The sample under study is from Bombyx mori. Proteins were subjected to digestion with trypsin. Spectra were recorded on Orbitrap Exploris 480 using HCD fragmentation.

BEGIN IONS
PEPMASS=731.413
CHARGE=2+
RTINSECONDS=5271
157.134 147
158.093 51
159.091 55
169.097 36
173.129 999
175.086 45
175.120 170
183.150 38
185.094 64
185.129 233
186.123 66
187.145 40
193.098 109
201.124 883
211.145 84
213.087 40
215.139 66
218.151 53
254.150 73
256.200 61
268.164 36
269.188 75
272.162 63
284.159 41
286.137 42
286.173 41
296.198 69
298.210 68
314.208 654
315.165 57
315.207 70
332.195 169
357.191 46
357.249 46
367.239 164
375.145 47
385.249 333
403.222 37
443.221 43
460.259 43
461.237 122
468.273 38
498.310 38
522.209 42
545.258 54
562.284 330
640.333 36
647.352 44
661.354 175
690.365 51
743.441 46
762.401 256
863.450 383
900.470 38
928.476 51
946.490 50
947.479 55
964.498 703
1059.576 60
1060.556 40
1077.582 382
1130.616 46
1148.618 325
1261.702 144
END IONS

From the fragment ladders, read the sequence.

Precursor record: m/z 731.413 | charge 2+ | neutral mass 1460.811 Da.

y series read C-terminus first; origin at water plus a proton (19.018):
y2 218.151: +199.133 = a gap consistent with A + K
y3 332.195: +114.044 = N
y4 461.237: +129.042 = E
y5 562.284: +101.047 = T
y6 661.354: +99.070 = V
y7 762.401: +101.047 = T
y8 863.450: +101.049 = T
y9 964.498: +101.048 = T
y10 1077.582: +113.084 = L/I
y11 1148.618: +71.036 = A
y12 1261.702: +113.084 = L/I
Step from the final y ion to the whole peptide (MH+): 200.12 = a gap consistent with L/I + S, or T + V

b ladder, read from the N-terminal end, beginning with a proton (1.007):
b2 201.124: +200.117 = a gap consistent with L/I + S, or T + V
b3 314.208: +113.084 = L/I
b4 385.249: +71.041 = A

That gives {200.117}LALTTTVTEN{199.133}; these steps do not settle the rest. Read L as L or I.

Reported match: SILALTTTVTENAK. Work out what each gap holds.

200.117 = SI (calculated 200.116)
199.133 = AK (calculated 199.132)
Calculated mass 1460.809 Da; observed 1460.811 Da.

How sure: 99%
Peaks accounted for:
int(LA-CO) 157.134
a(2) 173.129
int(LA) 185.129
int(LT-CO) 187.145
b(2) 201.124
int(LT) 215.139
y(2) 218.151
b(3)-H2O 296.198
b(3) 314.208
y(3)-NH3 315.165
y(3) 332.195
a(4) 357.249
b(4)-H2O 367.239
b(4) 385.249
int(TTTV) 403.222
y(4) 461.237
y(5)-NH3 545.258
y(5) 562.284
y(6) 661.354
y(7) 762.401
y(8) 863.450
y(9)-H2O 946.490
y(9)-NH3 947.479
y(9) 964.498
y(10)-H2O 1059.576
y(10)-NH3 1060.556
y(10) 1077.582
y(11) 1148.618
y(12) 1261.702